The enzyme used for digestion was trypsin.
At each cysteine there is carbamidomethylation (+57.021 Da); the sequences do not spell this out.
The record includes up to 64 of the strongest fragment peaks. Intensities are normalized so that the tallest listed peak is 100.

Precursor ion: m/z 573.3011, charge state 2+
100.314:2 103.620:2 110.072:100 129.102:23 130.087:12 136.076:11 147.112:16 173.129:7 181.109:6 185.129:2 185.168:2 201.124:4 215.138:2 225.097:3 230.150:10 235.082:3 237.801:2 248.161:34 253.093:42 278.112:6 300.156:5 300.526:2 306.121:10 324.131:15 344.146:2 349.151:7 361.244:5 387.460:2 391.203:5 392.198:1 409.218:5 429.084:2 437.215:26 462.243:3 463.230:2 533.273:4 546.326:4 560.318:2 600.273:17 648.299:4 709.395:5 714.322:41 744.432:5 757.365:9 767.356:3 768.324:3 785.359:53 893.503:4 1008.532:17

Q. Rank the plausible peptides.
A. HDALYNAITK
Estimated confidence: 0.99

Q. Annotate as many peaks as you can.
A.
147.112 y1
248.161 y2
361.244 y3
546.326 y5
709.395 y6
893.503 y8
1008.532 y9
253.093 b2
324.131 b3
437.215 b4
600.273 b5
714.322 b6
785.359 b7
129.102 y1-H2O
130.087 y1-NH3
230.150 y2-H2O
235.082 b2-H2O
306.121 b3-H2O
349.151 b6-NH3++
767.356 b7-H2O
768.324 b7-NH3
225.097 a2
409.218 a4
757.365 a7
185.129 internal-AL
215.138 internal-IT
278.112 internal-YN
300.156 internal-DAL
110.072 imm(H)
136.076 imm(Y)